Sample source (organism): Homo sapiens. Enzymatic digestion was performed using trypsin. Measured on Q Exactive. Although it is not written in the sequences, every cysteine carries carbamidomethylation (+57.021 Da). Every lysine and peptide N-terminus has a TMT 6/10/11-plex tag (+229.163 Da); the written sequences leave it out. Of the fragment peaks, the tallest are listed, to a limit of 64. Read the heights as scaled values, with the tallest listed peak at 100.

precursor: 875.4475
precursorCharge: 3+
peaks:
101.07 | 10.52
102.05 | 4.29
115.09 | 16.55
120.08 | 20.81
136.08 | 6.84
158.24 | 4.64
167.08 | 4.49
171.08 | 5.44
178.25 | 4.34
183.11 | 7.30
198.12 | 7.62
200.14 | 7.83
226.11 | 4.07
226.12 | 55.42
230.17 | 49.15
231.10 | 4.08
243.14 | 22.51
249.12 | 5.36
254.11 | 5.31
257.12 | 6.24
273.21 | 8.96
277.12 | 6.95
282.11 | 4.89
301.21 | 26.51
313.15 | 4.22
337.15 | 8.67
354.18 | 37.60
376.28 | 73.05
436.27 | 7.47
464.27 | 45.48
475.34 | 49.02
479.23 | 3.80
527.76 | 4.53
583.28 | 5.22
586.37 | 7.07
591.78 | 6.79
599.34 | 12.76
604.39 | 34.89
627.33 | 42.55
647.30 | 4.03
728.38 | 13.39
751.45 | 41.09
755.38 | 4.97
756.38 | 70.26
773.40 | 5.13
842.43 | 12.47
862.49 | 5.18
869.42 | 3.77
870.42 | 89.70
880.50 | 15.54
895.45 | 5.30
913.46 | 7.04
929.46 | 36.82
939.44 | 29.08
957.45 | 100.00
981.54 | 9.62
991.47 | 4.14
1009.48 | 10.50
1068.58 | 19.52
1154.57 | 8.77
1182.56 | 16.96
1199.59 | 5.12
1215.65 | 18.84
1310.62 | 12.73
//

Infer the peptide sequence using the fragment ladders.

A neutral mass of 2623.321 Da follows from the precursor at m/z 875.4475 with charge 3+.

y ions: C-terminus first, starting mass water plus a proton (19.018):
y1 376.28: +357.26 = K(+229.16)
y2 475.34: +99.06 = V
y3 604.39: +129.05 = E
y4 751.45: +147.06 = F
y5 880.50: +129.05 = E
y6 981.54: +101.04 = T
y7 1068.58: +87.04 = S
y8 1215.65: +147.07 = F
Subtract the last y ion from the whole peptide (MH+): 1408.68 = an unread stretch

b series, N-terminal residue first, counted from a proton (1.007):
b1 301.21: +300.20 = A with the terminal +229.16
b2 464.27: +163.06 = Y
b3 627.33: +163.06 = Y
b4 756.38: +129.05 = E
b5 870.42: +114.04 = N
b6 957.45: +87.03 = S
b8 1182.56: +225.11 = a gap (could be P + Q, in either order)
b9 1310.62: +128.06 = Q

Given the precursor mass, the b ion at 1310.62 and the y ion at 1215.65 break bonds that are 99.07 apart: V

That gives AYYENS<gap 225.11>QVFSTEFEVK; these steps do not settle the rest.

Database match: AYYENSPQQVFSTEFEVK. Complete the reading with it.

- PQ: calculated 225.111, observed 225.11
Calculated mass 2623.321 Da; observed 2623.321 Da.

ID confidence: 99%
Interpreted peaks:
  101.07 imm. Q
  102.05 imm. E
  120.08 imm. F
  136.08 imm. Y
  198.12 int PQ-CO
  226.12 int PQ
  230.17 intact tag
  231.10 int TE
  249.12 int EF-CO
  257.12 int QQ
  273.21 a1
  277.12 int EF
  301.21 b1
  313.15 int SPQ
  354.18 int PQQ
  376.28 y1
  436.27 a2
  464.27 b2
  475.34 y2
  586.37 y3-H2O
  599.34 a3
  604.39 y3
  627.33 b3
  728.38 a4
  751.45 y4
  756.38 b4
  842.43 a5
  862.49 y5-H2O
  870.42 b5
  880.50 y5
  929.46 a6
  939.44 b6-H2O
  957.45 b6
  981.54 y6
  1068.58 y7
  1154.57 a8
  1182.56 b8
  1215.65 y8
  1310.62 b9